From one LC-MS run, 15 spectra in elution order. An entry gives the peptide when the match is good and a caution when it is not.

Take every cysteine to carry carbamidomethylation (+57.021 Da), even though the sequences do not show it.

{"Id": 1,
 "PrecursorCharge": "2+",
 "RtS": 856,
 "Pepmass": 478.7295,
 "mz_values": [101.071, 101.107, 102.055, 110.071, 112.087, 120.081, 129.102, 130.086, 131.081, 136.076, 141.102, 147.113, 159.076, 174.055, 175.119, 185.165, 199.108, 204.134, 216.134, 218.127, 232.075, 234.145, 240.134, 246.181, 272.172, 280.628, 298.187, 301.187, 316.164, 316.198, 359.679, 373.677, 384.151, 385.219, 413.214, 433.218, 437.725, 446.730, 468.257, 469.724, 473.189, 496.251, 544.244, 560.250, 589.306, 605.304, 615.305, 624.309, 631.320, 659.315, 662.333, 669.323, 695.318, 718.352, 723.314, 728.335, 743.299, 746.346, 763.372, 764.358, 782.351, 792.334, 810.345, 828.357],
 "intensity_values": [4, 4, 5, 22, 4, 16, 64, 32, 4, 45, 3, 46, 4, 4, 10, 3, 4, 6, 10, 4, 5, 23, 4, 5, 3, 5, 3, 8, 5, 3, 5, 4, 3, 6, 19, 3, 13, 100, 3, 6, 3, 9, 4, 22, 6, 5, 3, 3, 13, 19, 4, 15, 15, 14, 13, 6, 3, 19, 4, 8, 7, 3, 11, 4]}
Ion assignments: y1 = 147.113 | y2 = 234.145 | y4 = 544.244 | b2 = 298.187 | b3 = 413.214 | b4 = 560.250 | b4++ = 280.628 | b5 = 723.314 | b6 = 810.345 | y1-H2O = 129.102 | y1-NH3 = 130.086 | y2-H2O = 216.134 | b4-CH4SO = 496.251 | b5-CH4SO = 659.315 | b6-CH4SO = 746.346 | b6-H2O = 792.334 | a3 = 385.219 | a5 = 695.318 | a6 = 782.351 | p-CH4SO++ = 446.730 | p-H2O++ = 469.724 | K immonium = 101.107 | R-NH3 immonium = 112.087 | Y immonium = 136.076
Putative peptide: (+27.99)-LRDM(+15.99)YSK
Confidence: 85%
Other contenders: -
Intensity explained: 66%
Protein's organism: Mus musculus

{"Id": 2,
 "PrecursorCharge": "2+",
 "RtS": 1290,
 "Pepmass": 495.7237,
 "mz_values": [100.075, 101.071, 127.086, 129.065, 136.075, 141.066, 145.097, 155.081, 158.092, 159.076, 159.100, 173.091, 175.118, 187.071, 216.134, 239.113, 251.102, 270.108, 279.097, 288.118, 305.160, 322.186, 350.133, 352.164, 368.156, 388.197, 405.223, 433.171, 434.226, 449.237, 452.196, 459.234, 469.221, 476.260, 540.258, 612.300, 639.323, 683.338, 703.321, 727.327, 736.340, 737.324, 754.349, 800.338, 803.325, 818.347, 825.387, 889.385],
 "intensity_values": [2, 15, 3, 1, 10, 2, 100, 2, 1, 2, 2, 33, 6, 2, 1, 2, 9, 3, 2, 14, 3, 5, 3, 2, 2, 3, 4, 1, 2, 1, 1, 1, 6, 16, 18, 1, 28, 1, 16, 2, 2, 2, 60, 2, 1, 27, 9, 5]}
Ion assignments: y1 = 175.118 | y2 = 322.186 | y3 = 469.221 | y4 = 540.258 | y5 = 703.321 | y5++ = 352.164 | y6 = 818.347 | y7 = 889.385 | b2 = 173.091 | b3 = 288.118 | y1-NH3 = 158.092 | y2-NH3 = 305.160 | y3-CH4SO = 405.223 | y3-NH3 = 452.196 | y4-CH4SO = 476.260 | y5-CH4SO = 639.323 | y6-CH4SO = 754.349 | y6-H2O = 800.338 | y7-CH4SO = 825.387 | b2-H2O = 155.081 | b3-H2O = 270.108 | b4-H2O = 433.171 | a2 = 145.097 | AD-CO internal = 159.076 | AD internal = 187.071 | DY-CO internal = 251.102 | DY internal = 279.097 | ADY internal = 350.133 | Y immonium = 136.075
Putative peptide: TADYAM(+15.99)FR
Confidence: 99%
Other contenders: -
Intensity explained: 89%
Protein's organism: Mus musculus
Termini: one end was not made by the enzyme

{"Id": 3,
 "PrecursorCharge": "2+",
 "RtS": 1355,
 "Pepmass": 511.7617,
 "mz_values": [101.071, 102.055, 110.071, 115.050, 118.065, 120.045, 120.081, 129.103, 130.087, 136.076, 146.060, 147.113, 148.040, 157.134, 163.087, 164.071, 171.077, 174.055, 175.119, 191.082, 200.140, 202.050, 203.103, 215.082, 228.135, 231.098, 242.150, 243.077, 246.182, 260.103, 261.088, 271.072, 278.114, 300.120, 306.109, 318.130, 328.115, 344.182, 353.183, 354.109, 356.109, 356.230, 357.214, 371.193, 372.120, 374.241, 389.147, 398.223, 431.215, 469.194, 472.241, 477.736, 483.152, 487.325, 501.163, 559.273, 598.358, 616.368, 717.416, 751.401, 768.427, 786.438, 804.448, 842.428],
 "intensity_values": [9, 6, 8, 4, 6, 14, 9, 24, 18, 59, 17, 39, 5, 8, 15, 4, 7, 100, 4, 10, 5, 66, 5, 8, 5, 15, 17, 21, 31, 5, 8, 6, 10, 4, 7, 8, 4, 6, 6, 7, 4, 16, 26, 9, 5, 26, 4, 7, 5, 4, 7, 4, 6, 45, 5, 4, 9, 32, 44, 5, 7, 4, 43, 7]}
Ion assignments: y1 = 147.113 | y2 = 246.182 | y3 = 374.241 | y4 = 487.325 | y5 = 616.368 | y6 = 717.416 | y7 = 804.448 | b2 = 306.109 | y1-H2O = 129.103 | y1-NH3 = 130.087 | y3-H2O = 356.230 | y3-NH3 = 357.214 | y5-H2O = 598.358 | y7-H2O = 786.438 | b3-H2O = 389.147 | a1 = 191.082 | a2 = 278.114 | STE-H2O internal = 300.120 | STE internal = 318.130 | TEI internal = 344.182 | EIQ-H2O internal = 353.183 | EIQ internal = 371.193 | STEI internal = 431.215 | TEIQ internal = 472.241 | Q immonium = 101.071 | E immonium = 102.055
Putative peptide: W(+31.99)STEIQVK
Confidence: 90%
Other contenders: -
Intensity explained: 48%
Protein's organism: Mus musculus

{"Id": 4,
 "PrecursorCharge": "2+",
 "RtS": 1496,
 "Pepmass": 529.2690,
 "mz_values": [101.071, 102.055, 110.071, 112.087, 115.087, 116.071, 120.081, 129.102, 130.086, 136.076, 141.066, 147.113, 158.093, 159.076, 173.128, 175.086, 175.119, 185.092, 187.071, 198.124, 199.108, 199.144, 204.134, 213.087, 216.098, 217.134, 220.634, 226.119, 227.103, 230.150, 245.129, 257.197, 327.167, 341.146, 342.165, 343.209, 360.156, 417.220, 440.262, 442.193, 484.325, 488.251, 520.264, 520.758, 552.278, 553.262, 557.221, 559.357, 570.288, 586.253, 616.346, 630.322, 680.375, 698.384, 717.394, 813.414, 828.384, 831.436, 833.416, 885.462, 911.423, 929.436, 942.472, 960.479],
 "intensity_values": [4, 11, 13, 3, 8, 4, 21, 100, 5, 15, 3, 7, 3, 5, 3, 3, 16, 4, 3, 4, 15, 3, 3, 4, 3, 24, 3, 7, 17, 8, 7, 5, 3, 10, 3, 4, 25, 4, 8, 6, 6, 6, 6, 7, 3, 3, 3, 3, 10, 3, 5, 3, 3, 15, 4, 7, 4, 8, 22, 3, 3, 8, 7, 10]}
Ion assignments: none
Putative peptide: none found

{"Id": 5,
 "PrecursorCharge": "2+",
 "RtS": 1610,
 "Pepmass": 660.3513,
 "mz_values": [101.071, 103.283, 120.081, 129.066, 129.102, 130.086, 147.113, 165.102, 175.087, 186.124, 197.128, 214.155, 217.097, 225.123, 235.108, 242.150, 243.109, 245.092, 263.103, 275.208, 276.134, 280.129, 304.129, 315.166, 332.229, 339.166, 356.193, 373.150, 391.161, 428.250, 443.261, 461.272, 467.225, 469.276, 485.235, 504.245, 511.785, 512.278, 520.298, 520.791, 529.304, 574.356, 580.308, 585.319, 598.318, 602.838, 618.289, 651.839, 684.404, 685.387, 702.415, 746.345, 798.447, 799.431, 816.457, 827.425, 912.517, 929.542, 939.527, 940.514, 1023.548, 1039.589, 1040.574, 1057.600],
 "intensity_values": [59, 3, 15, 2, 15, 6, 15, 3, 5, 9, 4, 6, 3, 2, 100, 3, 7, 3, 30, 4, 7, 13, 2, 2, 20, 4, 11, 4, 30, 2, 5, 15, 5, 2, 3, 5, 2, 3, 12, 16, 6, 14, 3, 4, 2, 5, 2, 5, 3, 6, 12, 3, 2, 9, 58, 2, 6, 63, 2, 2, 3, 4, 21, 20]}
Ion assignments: y1 = 147.113 | y2 = 275.208 | y3 = 332.229 | y4 = 461.272 | y5 = 574.356 | y6 = 702.415 | y7 = 816.457 | y8 = 929.542 | y9 = 1057.600 | y9++ = 529.304 | y10++ = 602.838 | b2 = 263.103 | b3 = 391.161 | b4 = 504.245 | b5 = 618.289 | b6 = 746.345 | y1-H2O = 129.102 | y1-NH3 = 130.086 | y4-H2O = 443.261 | y6-H2O = 684.404 | y6-NH3 = 685.387 | y7-H2O = 798.447 | y7-NH3 = 799.431 | y8-NH3 = 912.517 | y9-H2O = 1039.589 | y9-NH3 = 1040.574 | y9-H2O++ = 520.298 | y9-NH3++ = 520.791 | b2-H2O = 245.092 | b3-H2O = 373.150 | a2 = 235.108 | p-NH3++ = 651.839 | GK internal = 186.124 | QL-CO internal = 214.155 | QL internal = 242.150 | NQ internal = 243.109 | FQ internal = 276.134 | EGK internal = 315.166 | QLN internal = 356.193 | LEGK internal = 428.250 | LNQL internal = 469.276 | NQLE internal = 485.235 | Q immonium = 101.071 | F immonium = 120.081
Putative peptide: DFQLNQLEGKK
Confidence: 99%
Other contenders: -
Intensity explained: 90%
Termini: one end was not made by the enzyme

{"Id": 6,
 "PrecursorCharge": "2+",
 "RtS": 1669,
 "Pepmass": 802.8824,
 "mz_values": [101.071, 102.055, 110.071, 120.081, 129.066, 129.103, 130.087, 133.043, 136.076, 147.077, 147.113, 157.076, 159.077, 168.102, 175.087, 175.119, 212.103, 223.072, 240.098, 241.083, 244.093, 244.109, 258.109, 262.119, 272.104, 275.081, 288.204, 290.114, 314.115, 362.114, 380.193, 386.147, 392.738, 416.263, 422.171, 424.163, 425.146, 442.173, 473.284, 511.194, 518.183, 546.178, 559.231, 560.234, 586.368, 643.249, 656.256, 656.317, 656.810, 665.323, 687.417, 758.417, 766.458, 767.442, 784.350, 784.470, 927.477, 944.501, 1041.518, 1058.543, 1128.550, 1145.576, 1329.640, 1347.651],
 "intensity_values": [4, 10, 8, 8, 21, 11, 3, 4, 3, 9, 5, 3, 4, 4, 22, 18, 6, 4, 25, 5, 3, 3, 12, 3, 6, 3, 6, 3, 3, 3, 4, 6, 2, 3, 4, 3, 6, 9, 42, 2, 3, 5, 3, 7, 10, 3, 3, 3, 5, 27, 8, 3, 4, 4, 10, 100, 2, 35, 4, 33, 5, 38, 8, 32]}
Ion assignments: y1 = 175.119 | y2 = 288.204 | y3 = 416.263 | y4 = 473.284 | y5 = 586.368 | y6 = 687.417 | y7 = 784.470 | y7++ = 392.738 | y8 = 944.501 | y9 = 1058.543 | y10 = 1145.576 | y11 = 1347.651 | b2 = 258.109 | y7-H2O = 766.458 | y7-NH3 = 767.442 | y8-NH3 = 927.477 | y9-NH3 = 1041.518 | y10-NH3 = 1128.550 | y11-H2O = 1329.640 | y11-H2O++ = 665.323 | b2-H2O = 240.098 | b2-NH3 = 241.083 | b3-H2O = 442.173 | b5-H2O = 643.249 | a1 = 102.055 | W(+15.99)S-CO internal = 262.119 | W(+15.99)S-H2O internal = 272.104 | NC internal = 275.081 | W(+15.99)S internal = 290.114 | SNC internal = 362.114 | Q immonium = 101.071 | C(cam) immonium = 133.043
Putative peptide: EQW(+15.99)SNCPTIGQIR
Confidence: 90%
Other contenders: -
Intensity explained: 72%
Protein's organism: Mus musculus

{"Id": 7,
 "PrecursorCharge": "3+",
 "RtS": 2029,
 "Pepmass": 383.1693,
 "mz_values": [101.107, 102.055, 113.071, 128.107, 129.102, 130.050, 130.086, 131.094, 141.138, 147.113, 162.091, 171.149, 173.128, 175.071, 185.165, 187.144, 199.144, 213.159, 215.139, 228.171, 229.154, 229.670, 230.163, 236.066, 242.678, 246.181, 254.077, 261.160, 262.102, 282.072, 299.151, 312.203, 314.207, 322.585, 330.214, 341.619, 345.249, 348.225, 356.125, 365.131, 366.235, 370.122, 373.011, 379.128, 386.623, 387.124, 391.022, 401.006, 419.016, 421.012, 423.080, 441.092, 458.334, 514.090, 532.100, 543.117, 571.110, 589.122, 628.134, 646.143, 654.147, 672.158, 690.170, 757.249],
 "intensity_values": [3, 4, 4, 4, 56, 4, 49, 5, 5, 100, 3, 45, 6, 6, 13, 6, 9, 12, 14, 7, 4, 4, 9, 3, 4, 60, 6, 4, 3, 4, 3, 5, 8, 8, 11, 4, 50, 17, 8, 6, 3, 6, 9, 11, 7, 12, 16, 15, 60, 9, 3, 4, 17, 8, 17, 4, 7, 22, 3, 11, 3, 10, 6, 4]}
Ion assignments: y1 = 147.113 | y2 = 246.181 | y3 = 345.249 | y3++ = 173.128 | y4 = 458.334 | y4++ = 229.670 | y1-H2O = 129.102 | y1-NH3 = 130.086 | y2-H2O = 228.171 | y2-NH3 = 229.154 | b6-H2O = 672.158 | VV-CO internal = 171.149 | LV-CO internal = 185.165 | TL-CO internal = 187.144 | VV internal = 199.144 | LV internal = 213.159 | TL internal = 215.139 | TLV internal = 314.207 | K immonium = 101.107
Putative peptide: DSCMGTLVVK with a potassium ion in place of a proton (+37.956 Da) (unlocalised)
Confidence: 90%
Other contenders: -
Protein's organism: Bos taurus

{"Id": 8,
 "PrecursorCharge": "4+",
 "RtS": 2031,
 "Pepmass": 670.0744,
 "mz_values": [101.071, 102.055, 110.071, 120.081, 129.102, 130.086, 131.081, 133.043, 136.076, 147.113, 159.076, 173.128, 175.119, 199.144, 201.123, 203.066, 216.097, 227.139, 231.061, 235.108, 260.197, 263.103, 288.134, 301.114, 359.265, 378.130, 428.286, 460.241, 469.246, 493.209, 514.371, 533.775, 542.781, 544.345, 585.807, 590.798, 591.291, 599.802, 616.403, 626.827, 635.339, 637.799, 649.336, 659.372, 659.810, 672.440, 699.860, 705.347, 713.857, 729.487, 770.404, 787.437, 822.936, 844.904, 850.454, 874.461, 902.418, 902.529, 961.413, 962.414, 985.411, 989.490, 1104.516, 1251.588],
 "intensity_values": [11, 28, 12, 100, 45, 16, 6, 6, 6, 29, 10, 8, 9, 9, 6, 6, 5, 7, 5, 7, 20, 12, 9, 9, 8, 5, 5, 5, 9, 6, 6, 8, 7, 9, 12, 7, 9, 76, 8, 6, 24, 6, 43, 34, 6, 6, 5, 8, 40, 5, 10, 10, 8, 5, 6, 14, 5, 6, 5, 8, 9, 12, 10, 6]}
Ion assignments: y1 = 147.113 | y2 = 260.197 | y3 = 359.265 | y5 = 544.345 | y6 = 659.372 | y7 = 787.437 | y8 = 874.461 | y9 = 989.490 | y10 = 1104.516 | y11 = 1251.588 | b4 = 428.286 | b8 = 850.454 | b9++ = 469.246 | b10++ = 542.781 | b11++ = 599.802 | b12++ = 649.336 | b13++ = 713.857 | b15++ = 844.904 | b16++ = 902.418 | y1-H2O = 129.102 | y1-NH3 = 130.086 | y7-NH3 = 770.404 | b9-H2O++ = 460.241 | b10-H2O++ = 533.775 | b11-H2O++ = 590.798 | b11-NH3++ = 591.291 | b13-NH3++ = 705.347 | SI-CO internal = 173.128 | SI internal = 201.123 | DS internal = 203.066 | SQ internal = 216.097 | DD internal = 231.061 | SF internal = 235.108 | FD internal = 263.103 | DNA internal = 301.114 | FDD internal = 378.130 | Q immonium = 101.071 | E immonium = 102.055 | H immonium = 110.071 | F immonium = 120.081
Putative peptide: KSIVNNGHSFNVEFDDSQDNAVLK
Confidence: 99%
Other contenders: -
Intensity explained: 78%
Termini: one end was not made by the enzyme

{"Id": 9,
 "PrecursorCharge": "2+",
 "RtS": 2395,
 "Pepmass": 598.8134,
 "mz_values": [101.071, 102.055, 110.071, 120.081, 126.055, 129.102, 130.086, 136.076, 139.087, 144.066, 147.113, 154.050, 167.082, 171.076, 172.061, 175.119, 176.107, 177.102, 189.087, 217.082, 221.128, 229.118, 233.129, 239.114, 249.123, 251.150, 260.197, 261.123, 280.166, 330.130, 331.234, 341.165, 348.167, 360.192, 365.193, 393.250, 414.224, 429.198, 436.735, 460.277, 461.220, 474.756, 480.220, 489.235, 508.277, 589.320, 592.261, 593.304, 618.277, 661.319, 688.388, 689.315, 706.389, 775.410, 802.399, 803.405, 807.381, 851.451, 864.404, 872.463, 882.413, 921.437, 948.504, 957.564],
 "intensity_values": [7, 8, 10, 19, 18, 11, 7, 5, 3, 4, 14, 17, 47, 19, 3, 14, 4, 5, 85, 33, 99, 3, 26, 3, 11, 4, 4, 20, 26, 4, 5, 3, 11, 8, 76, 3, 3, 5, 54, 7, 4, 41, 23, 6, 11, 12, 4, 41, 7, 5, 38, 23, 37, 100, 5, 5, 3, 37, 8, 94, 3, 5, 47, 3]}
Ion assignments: y1 = 147.113 | y2 = 260.197 | y3 = 331.234 | y4 = 460.277 | y5 = 589.320 | y6 = 688.388 | y7 = 851.451 | y8 = 948.504 | y8++ = 474.756 | b2 = 249.123 | y1-H2O = 129.102 | y1-NH3 = 130.086 | a2 = 221.128 | EEA internal = 330.130 | PYV internal = 360.192 | VEEA internal = 429.198 | PYVE internal = 489.235 | PYVEE internal = 618.277 | PYVEEA internal = 689.315 | E immonium = 102.055 | F immonium = 120.081 | Y immonium = 136.076
Putative peptide: TFPYVEEAIK
Confidence: 99%
Other contenders: -
Intensity explained: 33%
Protein's organism: Mus musculus
Termini: one end was not made by the enzyme

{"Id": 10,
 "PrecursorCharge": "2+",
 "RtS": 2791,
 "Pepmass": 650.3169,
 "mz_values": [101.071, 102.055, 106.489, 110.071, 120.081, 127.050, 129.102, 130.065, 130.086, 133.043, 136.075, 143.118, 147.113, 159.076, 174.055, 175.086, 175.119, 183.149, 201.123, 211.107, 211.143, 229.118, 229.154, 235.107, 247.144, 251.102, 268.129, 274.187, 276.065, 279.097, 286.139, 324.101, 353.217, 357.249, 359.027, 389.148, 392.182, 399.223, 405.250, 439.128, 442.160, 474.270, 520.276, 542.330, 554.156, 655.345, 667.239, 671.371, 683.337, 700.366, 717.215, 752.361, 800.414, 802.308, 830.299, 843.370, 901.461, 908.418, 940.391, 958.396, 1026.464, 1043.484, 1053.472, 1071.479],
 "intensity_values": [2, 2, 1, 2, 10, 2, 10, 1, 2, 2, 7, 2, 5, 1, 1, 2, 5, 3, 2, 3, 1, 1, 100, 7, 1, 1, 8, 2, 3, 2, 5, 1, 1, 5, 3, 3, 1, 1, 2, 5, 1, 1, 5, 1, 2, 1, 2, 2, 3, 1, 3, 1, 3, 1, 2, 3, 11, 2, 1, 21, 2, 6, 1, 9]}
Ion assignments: y2 = 229.154 | b3 = 405.250 | b4 = 520.276 | b5 = 683.337 | b6 = 843.370 | b7 = 958.396 | b8 = 1071.479 | y2-H2O = 211.143 | b7-H2O = 940.391 | b8-H2O = 1053.472 | a5 = 655.345 | a8 = 1043.484 | DI-CO internal = 201.123 | DI internal = 229.118 | YD-CO internal = 251.102 | CD internal = 276.065 | YD internal = 279.097 | YC internal = 324.101 | CDI internal = 389.148 | LYD internal = 392.182 | DYC internal = 439.128 | YDY internal = 442.160 | DYCD internal = 554.156 | C(cam) immonium = 133.043 | Y immonium = 136.075
Putative peptide: KLYDYCDIPL
Confidence: 99%
Other contenders: -
Intensity explained: 61%
Protein's organism: Mus musculus
Termini: one end was not made by the enzyme

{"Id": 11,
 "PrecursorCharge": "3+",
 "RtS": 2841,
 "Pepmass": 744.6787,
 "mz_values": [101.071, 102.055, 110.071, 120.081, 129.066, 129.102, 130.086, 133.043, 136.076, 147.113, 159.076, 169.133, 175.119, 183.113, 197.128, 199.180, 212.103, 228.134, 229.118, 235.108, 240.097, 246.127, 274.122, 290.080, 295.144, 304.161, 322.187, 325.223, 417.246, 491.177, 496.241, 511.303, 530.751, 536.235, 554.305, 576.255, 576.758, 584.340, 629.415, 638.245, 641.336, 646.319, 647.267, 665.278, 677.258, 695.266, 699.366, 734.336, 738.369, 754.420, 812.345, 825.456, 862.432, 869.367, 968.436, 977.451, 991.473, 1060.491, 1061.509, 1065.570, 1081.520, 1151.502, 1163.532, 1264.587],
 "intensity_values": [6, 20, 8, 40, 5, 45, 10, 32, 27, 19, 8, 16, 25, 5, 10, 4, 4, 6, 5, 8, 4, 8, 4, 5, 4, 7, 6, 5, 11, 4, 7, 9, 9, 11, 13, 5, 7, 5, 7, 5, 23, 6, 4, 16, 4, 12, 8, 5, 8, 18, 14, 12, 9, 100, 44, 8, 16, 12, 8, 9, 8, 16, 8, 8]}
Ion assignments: y1 = 147.113 | y4 = 536.235 | y5 = 665.278 | y6 = 812.345 | y7 = 869.367 | y8 = 968.436 | y9 = 1081.520 | b2 = 228.134 | b5 = 584.340 | b6 = 699.366 | b7 = 862.432 | b8 = 991.473 | b8++ = 496.241 | b9 = 1151.502 | b9++ = 576.255 | b10 = 1264.587 | y1-H2O = 129.102 | y1-NH3 = 130.086 | y5-H2O = 647.267 | LD internal = 229.118 | CL-CO internal = 246.127 | CL internal = 274.122 | EC internal = 290.080 | LVGF internal = 417.246 | E immonium = 102.055 | F immonium = 120.081 | C(cam) immonium = 133.043 | Y immonium = 136.076 | b9++ 13C = 576.758
Putative peptide: LNDKLDYECLVGFEN(-17.03)EYK
Confidence: 70%
Other contenders: -

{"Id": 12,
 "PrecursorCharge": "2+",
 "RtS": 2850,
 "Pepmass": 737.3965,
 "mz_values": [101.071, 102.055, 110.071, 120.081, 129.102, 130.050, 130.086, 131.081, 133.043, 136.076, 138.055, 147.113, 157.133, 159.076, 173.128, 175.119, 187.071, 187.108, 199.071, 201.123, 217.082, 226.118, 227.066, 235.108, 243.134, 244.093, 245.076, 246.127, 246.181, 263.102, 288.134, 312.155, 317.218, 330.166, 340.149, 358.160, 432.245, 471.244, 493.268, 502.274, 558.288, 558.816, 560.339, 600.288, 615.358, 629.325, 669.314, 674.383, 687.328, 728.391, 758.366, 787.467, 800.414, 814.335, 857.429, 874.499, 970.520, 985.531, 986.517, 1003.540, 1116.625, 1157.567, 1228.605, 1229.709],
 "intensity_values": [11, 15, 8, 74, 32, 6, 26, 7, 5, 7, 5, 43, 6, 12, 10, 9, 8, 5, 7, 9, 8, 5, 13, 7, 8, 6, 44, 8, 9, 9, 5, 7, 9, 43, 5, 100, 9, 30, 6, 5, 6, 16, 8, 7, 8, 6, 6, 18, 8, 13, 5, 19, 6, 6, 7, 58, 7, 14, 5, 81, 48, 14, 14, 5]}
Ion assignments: y1 = 147.113 | y2 = 246.181 | y3 = 317.218 | y4 = 432.245 | y5 = 560.339 | y6 = 674.383 | y7 = 787.467 | y8 = 874.499 | y9 = 1003.540 | y9++ = 502.274 | y10 = 1116.625 | y10++ = 558.816 | y11 = 1229.709 | y11++ = 615.358 | b2 = 245.076 | b3 = 358.160 | b4 = 471.244 | b5 = 600.288 | b10 = 1157.567 | b11 = 1228.605 | y1-H2O = 129.102 | y1-NH3 = 130.086 | y9-H2O = 985.531 | y9-NH3 = 986.517 | y9-H2O++ = 493.268 | b2-H2O = 227.066 | b3-H2O = 340.149 | b6-H2O = 669.314 | a2 = 217.082 | a3 = 330.166 | p-H2O++ = 728.391 | DA-CO internal = 159.076 | SL-CO internal = 173.128 | DA internal = 187.071 | SL internal = 201.123 | EL internal = 243.134 | E immonium = 102.055
Putative peptide: (+27.99)-SELLESLNKDAVK
Confidence: 65%
Other contenders: S(+27.99)ELLESLNKDAVK 25%
Localization is not certain.
Protein's organism: Mus musculus

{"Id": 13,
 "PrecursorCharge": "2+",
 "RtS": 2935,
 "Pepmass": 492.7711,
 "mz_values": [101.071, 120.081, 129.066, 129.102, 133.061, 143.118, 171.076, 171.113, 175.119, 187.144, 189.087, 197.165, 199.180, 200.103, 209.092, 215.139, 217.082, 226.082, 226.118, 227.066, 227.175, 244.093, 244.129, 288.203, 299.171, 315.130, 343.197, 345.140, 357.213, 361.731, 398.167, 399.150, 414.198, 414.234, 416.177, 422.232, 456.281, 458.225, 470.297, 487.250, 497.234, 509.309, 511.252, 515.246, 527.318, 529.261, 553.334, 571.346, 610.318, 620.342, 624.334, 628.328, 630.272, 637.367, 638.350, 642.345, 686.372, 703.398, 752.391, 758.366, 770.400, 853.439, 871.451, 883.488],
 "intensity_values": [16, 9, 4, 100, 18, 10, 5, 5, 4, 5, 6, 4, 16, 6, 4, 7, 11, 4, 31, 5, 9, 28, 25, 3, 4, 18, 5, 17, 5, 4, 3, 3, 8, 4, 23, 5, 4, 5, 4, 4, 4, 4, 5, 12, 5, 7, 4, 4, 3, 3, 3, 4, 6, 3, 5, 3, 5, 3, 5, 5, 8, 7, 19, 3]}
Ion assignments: y2 = 244.129 | y3 = 343.197 | y4 = 414.234 | y7 = 758.366 | y8 = 871.451 | b2 = 227.175 | b6 = 642.345 | y1-H2O = 129.102 | y2-H2O = 226.118 | y8-H2O = 853.439 | b6-H2O = 624.334 | a2 = 199.180 | QAV internal = 299.171 | DQA internal = 315.130 | TDQ internal = 345.140 | DQAV internal = 414.198 | TDQA internal = 416.177 | LTDQ internal = 458.225 | Q immonium = 101.071
Putative peptide: LLTDQAVD(-18.01)K
Confidence: 65%
Other contenders: -

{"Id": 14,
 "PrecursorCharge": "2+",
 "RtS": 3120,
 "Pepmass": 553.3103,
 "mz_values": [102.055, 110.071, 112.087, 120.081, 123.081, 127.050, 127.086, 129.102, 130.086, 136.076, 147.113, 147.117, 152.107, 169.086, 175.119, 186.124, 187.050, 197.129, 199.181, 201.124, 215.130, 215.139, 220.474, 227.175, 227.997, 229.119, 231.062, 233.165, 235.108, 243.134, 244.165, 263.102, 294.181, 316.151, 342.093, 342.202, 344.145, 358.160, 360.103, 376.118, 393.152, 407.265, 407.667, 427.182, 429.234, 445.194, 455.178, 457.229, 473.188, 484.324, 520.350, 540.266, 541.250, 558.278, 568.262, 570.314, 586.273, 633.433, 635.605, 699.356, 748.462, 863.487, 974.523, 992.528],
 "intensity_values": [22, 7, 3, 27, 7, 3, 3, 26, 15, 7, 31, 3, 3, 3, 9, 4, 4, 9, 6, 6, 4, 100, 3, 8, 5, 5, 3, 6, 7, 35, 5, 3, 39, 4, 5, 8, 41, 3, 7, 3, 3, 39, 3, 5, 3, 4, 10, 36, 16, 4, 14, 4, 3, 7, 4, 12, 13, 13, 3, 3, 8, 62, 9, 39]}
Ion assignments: y1 = 147.113 | y2 = 294.181 | y3 = 407.265 | y4 = 520.350 | y5 = 633.433 | y6 = 748.462 | y7 = 863.487 | y8 = 992.528 | b2 = 243.134 | b3 = 358.160 | b4 = 473.188 | b5 = 586.273 | b6 = 699.356 | y1-H2O = 129.102 | y1-NH3 = 130.086 | y8-H2O = 974.523 | b4-H2O = 455.178 | b5-H2O = 568.262 | a2 = 215.139 | a4 = 445.194 | a5 = 558.278 | LI-CO internal = 199.181 | DL-CO internal = 201.124 | LI internal = 227.175 | DL internal = 229.119 | DD internal = 231.062 | EDD-H2O internal = 342.093 | DLI internal = 342.202 | DDL internal = 344.145 | EDD internal = 360.103 | DDLI internal = 457.229 | E immonium = 102.055 | F immonium = 120.081
Putative peptide: LEDDLILFK
Confidence: 99%
Other contenders: -
Intensity explained: 82%
Protein's organism: Mus musculus
Termini: one end was not made by the enzyme

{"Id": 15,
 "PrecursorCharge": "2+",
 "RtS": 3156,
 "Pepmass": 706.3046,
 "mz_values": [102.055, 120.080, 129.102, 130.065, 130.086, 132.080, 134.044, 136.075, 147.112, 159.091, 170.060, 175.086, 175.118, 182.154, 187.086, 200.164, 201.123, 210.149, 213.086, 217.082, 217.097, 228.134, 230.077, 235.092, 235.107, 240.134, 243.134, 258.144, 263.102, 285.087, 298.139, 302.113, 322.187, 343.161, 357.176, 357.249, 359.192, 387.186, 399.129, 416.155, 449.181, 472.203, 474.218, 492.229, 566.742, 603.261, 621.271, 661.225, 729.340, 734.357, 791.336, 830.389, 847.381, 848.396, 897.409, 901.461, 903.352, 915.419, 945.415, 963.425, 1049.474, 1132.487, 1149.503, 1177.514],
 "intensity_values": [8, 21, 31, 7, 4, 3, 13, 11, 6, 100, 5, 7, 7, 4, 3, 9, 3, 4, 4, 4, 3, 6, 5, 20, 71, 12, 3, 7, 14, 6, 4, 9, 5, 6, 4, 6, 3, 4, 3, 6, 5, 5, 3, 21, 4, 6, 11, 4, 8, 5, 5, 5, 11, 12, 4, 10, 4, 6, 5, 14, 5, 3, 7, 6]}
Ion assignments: y1 = 134.044 | y2 = 235.092 | y4 = 492.229 | y5 = 621.271 | y6 = 734.357 | y7 = 848.396 | y8 = 963.425 | y9 = 1149.503 | b2 = 263.102 | b3 = 449.181 | b6 = 791.336 | b9 = 1177.514 | y2-H2O = 217.082 | y4-H2O = 474.218 | y5-H2O = 603.261 | y7-H2O = 830.389 | y8-H2O = 945.415 | y9-NH3 = 1132.487 | y9-NH3++ = 566.742 | b5-NH3 = 661.225 | b7-NH3 = 903.352 | a2 = 235.107 | NL internal = 228.134 | DN internal = 230.077 | EK-H2O internal = 240.134 | LE internal = 243.134 | EK internal = 258.144 | WD internal = 302.113 | DNL internal = 343.161 | NLE internal = 357.176 | KET internal = 359.192 | EKE internal = 387.186 | WDN internal = 416.155 | DNLE internal = 472.203 | E immonium = 102.055 | F immonium = 120.080 | W immonium = 159.091
Putative peptide: DFWDNLEKETD
Confidence: 99%
Other contenders: -
Intensity explained: 71%
Protein's organism: Mus musculus
Termini: one end was not made by the enzyme

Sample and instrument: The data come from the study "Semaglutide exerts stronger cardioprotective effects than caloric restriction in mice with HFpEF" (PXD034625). Organism: Mus musculus. Sample details: material: blood plasma. Peptides were generated by digestion with trypsin. Fragmentation by HCD.